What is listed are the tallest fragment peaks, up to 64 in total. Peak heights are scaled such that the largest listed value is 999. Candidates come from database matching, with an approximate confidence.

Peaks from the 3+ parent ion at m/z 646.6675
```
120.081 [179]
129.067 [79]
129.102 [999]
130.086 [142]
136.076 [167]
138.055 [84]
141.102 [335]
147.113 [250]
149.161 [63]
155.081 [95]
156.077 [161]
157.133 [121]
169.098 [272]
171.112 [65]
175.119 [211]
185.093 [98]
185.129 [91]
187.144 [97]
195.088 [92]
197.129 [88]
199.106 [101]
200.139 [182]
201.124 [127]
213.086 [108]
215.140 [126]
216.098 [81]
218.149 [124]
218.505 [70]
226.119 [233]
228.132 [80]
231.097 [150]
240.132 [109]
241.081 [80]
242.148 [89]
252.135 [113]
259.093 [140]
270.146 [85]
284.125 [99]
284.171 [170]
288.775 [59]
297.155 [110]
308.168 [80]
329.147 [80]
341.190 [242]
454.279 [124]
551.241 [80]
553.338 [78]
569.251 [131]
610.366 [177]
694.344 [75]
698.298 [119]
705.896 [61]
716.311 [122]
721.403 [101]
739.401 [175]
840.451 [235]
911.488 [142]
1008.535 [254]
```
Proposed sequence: EEAKEEITPATEGVLGHK - 99%
Modifications: none | Molecular formula: C83H136N22O31 | Monoisotopic mass: 1936.9742 Da | Intensity explained: 49% | Cleavages seen: 12 of 17 | Precursor neutral mass: 1936.981 Da | Order not shown by the fragments: A3-E6, I7-T8
Fragment assignments: 147.113 = y1, 284.171 = y2, 341.190 = y3, 454.279 = y4, 553.338 = y5, 610.366 = y6, 739.401 = y7, 840.451 = y8, 911.488 = y9, 1008.535 = y10, 259.093 = b2, 716.311 = b6, 129.102 = y1-H2O, 130.086 = y1-NH3, 721.403 = y7-H2O, 241.081 = b2-H2O, 569.251 = b5-H2O, 698.298 = b6-H2O, 231.097 = a2, 252.135 = internal TPA-H2O, 270.146 = internal TPA, 308.168 = internal LGH

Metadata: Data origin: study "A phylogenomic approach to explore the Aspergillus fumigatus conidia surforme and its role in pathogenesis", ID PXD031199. Recorded for this sample: material: conidial surface peptides (trypsin shaving); medium: potato dextrose agar. Proteins were cut into peptides with trypsin. MS instrument: Q Exactive HF.